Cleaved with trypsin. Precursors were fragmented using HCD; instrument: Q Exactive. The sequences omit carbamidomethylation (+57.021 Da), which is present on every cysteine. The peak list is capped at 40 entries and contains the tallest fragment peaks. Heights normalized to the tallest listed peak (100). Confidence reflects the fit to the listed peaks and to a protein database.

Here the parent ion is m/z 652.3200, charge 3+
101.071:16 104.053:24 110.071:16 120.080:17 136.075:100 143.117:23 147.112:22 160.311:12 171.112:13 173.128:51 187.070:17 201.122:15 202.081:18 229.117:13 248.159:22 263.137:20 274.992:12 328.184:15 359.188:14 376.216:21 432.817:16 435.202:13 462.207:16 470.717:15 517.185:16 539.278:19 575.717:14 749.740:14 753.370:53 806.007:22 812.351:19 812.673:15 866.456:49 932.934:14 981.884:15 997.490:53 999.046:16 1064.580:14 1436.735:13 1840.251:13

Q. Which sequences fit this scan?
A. NSEGEVLASAMLDVYQTK (99%)

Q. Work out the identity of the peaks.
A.
101.071	imm. Q
104.053	imm. M
136.075	imm. Y
147.112	y1
187.070	int. EG
201.122	int. EV-CO
202.081	b2
229.117	int. EV
248.159	y2
263.137	int. VY
328.184	int. LDV
359.188	y3-NH3
376.216	y3
517.185	b5
539.278	y4
753.370	y6
866.456	y7
997.490	y8